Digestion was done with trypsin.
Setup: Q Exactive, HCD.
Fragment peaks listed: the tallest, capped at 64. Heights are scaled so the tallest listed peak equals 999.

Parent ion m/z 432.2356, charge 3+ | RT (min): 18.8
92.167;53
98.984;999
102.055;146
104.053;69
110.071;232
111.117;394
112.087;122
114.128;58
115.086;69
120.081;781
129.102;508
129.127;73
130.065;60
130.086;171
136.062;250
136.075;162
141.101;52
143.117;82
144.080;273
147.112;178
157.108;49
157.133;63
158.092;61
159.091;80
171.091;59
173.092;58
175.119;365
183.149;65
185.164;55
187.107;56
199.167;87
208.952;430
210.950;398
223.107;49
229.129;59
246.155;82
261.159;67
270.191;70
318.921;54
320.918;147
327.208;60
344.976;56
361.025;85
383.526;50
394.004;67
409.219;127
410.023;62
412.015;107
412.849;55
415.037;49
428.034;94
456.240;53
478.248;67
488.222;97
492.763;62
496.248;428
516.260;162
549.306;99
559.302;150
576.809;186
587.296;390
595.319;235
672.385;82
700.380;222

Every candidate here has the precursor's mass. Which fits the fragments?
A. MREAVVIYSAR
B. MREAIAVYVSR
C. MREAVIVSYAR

Candidate C. The b and y ion matches total 5 for A, 2 for B and 8 for C.

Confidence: 0.99
Marked peaks:
mz,ion
175.119,y1
246.155,y2
409.219,y3
496.248,y4
595.319,y5
488.222,b4
587.296,b5
700.380,b6
157.108,y1-H2O
158.092,y1-NH3
229.129,y2-NH3
559.302,a5
672.385,a6
102.055,E immonium
104.053,M immonium
112.087,R-NH3 immonium
136.075,Y immonium